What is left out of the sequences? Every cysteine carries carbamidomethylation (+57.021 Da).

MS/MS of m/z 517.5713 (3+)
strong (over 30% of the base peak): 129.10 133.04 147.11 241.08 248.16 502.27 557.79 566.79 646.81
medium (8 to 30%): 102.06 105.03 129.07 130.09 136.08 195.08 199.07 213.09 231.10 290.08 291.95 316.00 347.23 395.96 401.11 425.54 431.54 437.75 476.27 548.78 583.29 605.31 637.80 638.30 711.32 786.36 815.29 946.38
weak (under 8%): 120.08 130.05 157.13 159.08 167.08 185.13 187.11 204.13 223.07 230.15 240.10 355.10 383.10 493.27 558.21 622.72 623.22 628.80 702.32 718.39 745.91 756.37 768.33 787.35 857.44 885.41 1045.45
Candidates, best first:
* EQ(deam)CEERIEEVTK, 0.99
Formula: C62H103N17O27S
Precursor mass error: -0.6 ppm
Matched intensity: 73%
Neutral mass: 1549.692 Da
Assigned peaks: 102.06 (a1), 129.10 (y1-H2O), 130.09 (y1-NH3), 133.04 (Imm-C(cam)), 147.11 (y1), 230.15 (y2-H2O), 231.10 (a2), 241.08 (b2-H2O), 248.16 (y2), 290.08 (int. Q(deam)C), 347.23 (y3), 401.11 (b3-H2O), 431.54 (y10+++), 437.75 (y7++), 476.27 (y4), 493.27 (y8-H2O++), 502.27 (y8++), 557.79 (y9-H2O++), 566.79 (y9++), 605.31 (y5), 637.80 (y10-H2O++), 638.30 (y10-NH3++), 646.81 (y10++), 702.32 (y11-H2O++), 711.32 (y11++), 718.39 (y6), 815.29 (b6-H2O), 946.38 (b7)

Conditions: This sample is of Homo sapiens origin. The sample: material: colorectal tissue, microdissected cells (FFPE); clinical group: normal mucosa. Peptides were produced with trypsin as the protease. Fragmentation = HCD.